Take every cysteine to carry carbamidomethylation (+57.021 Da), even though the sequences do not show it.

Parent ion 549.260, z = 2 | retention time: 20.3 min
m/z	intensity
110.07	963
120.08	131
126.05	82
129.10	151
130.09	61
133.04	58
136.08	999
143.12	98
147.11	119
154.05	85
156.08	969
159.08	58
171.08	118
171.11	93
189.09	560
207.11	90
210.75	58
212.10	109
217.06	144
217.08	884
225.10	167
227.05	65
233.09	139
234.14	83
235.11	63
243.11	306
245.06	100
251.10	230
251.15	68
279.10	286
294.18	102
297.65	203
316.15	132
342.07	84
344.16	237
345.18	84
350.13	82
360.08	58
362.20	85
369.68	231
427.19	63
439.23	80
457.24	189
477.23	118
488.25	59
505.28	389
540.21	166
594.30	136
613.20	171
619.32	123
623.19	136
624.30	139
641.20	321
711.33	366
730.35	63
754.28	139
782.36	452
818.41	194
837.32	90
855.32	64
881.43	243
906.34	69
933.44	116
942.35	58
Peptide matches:
  SEVASFDQSK: 99%
Modifications: none
Molecular formula: C46H72N12O19
Explained intensity: 29%
Bond coverage: 8 of 9
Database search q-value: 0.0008
From protein: Microtubule-associated protein futsch-like (LOC116298974, A0A6P8ICI1)
Location: 278-287
Observed mass: 1096.505 Da
Order taken from the database: S1-E2
Peak identities: Imm-F (120.08) | y1-18 (129.10) | y1-17 (130.09) | y1 (147.11) | a2 (189.09) | b2 (217.08) | y2 (234.14) | b3 (316.15) | y3-17 (345.18) | internal SFD (350.13) | y3 (362.20) | y4 (477.23) | y5 (624.30) | y6 (711.33) | y7 (782.36) | y8 (881.43)

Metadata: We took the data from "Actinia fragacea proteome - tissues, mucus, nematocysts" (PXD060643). Sample organism: Actinia fragacea. The sample: extract: SDT buffer protein extract, trypsin digest. Proteins were proteolysed with trypsin. Run on Q Exactive HF.